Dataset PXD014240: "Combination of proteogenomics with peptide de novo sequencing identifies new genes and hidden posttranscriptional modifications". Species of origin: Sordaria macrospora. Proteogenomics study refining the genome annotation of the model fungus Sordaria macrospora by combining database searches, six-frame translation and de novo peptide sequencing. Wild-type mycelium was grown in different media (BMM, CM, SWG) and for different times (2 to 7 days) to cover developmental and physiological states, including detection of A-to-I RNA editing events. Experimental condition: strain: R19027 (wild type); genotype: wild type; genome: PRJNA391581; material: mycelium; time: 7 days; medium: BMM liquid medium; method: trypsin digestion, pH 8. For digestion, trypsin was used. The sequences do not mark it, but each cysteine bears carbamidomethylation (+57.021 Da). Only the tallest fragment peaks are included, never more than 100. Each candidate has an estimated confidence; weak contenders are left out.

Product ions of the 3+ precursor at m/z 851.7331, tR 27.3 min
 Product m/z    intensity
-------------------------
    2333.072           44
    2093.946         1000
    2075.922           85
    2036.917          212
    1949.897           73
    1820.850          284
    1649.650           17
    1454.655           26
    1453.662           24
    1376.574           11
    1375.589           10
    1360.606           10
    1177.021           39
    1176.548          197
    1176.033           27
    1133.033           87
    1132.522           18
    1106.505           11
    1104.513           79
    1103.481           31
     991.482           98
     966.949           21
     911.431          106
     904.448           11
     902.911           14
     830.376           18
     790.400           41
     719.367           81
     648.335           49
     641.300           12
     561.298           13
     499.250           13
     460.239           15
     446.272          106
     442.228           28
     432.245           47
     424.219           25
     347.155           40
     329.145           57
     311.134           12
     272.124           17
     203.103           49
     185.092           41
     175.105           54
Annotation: y4+ (446.272), y5+ (561.298), y6+ (648.335), y7+ (719.367), y8+ (790.400), y9+ (904.448), y10+ (991.482), y11+ (1106.505), y14+ (1453.662), y17+ (1820.850), y18+ (1949.897), y19+ (2036.917), y20+ (2093.946), y22++ (1132.522), y23++ (1176.033), b2+ (203.103), b4+ (347.155), b5+ (460.239), y18-NH3++ (966.949), y20-H2O+ (2075.922), y23-H2O+ (2333.072), b2-H2O+ (185.092), b3-H2O+ (272.124), b4-H2O+ (329.145), b5-H2O+ (442.228), b6-H2O+ (499.250), a2+ (175.105), a5+ (432.245), y14+ M+1 (1454.655)
Leading candidate: TTSGIGSEPNRPSYDSNAASDATVR (very strong, 99%)
Molecular formula: C103H165N33O43
Monoisotopic mass: 2552.1739 Da
Explained intensity: 79%
Cleavages seen: 16 of 24
From protein: Uncharacterized protein (SMACR_08987, A0A8S9A3D3)
Location: 105-129
Species: Sordaria macrospora
Measured neutral mass: 2552.177 Da